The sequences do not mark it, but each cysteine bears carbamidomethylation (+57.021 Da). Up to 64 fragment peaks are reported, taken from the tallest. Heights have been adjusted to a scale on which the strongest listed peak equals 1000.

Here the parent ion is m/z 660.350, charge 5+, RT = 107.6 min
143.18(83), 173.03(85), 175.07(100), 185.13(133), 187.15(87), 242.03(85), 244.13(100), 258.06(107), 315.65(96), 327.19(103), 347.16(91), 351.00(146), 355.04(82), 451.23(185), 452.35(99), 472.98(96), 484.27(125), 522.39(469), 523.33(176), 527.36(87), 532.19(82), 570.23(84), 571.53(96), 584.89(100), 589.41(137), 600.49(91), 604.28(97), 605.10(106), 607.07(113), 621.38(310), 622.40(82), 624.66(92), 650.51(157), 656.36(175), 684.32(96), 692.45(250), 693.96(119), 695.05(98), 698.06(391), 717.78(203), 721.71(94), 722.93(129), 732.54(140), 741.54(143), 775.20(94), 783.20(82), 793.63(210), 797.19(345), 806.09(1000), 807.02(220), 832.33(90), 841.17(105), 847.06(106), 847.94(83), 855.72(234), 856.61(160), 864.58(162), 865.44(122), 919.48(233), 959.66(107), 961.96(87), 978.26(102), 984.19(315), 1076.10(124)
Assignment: AALADARPYHEAGASEVQELAAVLATAVAYLR (99%)
Modified residues: none | Intensity explained: 51% | Cleavages seen: 15 of 31 | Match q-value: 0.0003 | Order not shown by the fragments: L3-A4, D5-A14, S15-E16, L20-A21, A22-L24, Y30-L31
Marked peaks: 175.07 -> y1, 451.23 -> y3, 522.39 -> y4, 621.38 -> y5, 692.45 -> y6, 793.63 -> y7, 864.58 -> y8, 143.18 -> b2, 327.19 -> b4, 698.06 -> b14²⁺, 806.09 -> b16²⁺, 855.72 -> b17²⁺, 919.48 -> b18²⁺, 984.19 -> b19²⁺, 1076.10 -> b21²⁺, 959.66 -> y9-H2O, 797.19 -> b16-H2O²⁺, 741.54 -> b15²⁺ or b22³⁺, 523.33 -> y4 isotope, 622.40 -> y5 isotope

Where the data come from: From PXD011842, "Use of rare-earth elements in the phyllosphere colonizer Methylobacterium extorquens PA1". Sample source (organism): Methylorubrum extorquens PA1. Recorded for this sample: strain: PA1; material: bacterial cells. Protease: trypsin. Instrument: Orbitrap Fusion; fragmentation: HCD. Expect fragment mass errors of up to 0.5 m/z.